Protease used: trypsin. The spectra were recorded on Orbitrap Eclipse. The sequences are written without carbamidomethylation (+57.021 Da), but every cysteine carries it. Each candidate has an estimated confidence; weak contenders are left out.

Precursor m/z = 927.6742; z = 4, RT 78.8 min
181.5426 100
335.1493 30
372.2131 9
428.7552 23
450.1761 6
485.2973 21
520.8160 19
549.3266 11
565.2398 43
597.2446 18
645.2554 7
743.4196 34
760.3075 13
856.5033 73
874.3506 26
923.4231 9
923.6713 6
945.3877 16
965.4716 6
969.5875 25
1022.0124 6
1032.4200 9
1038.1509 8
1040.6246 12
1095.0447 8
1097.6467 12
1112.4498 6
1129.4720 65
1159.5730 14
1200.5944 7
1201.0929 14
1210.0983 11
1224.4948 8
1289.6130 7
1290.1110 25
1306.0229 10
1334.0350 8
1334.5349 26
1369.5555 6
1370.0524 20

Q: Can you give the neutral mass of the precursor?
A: Mass (neutral) 3706.668 Da, computed as (m/z − 1.00728) × 4.

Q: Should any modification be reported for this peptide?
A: Yes. Modification(s): oxidation on M15 and deamidation on Q21.

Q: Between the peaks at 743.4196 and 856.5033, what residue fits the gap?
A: The residue mass of leucine or isoleucine (L/I) is 113.0841, which matches the gap of 113.0837.

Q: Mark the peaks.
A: 335.1493 y(2) +CR; 450.1761 y(3) +D; 597.2446 y(4) +F; 760.3075 y(5) +Y; 874.3506 y(6) +N; 945.3877 y(7) +A; 1032.4200 y(8) +S; 1129.4720 y(9) +P; 565.2398 y(9)^2; 645.2554 y(10)^2 +C; 1224.4948 y(20)^2; 1306.0229 y(21)^2 +Y; 1334.5349 y(22)^2 +G; 1370.0524 y(23)^2 +A; 743.4196 b(7); 372.2131 b(7)^2; 856.5033 b(8) +L; 428.7552 b(8)^2; 969.5875 b(9) +I; 485.2973 b(9)^2; 1040.6246 b(10) +A; 520.8160 b(10)^2; 1097.6467 b(11) +G; 549.3266 b(11)^2; 1095.0447 b(20)^2; 1159.5730 b(21)^2 +Q[+0.9840]; 1210.0983 b(22)^2 +T; 1290.1110 b(23)^2 +C; 1112.4498 y(9)-NH3; 1201.0929 b(22)-H2O^2; 923.4231 precursor-NH3^4; 923.6713 precursor-NH3^4 13C

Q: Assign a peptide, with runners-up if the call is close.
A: RPYGVGLLIAGYDDM[+15.9949]GPHIFQ[+0.9840]TCPSANYFDCR (confidence 85%); none of these (confidence 15%)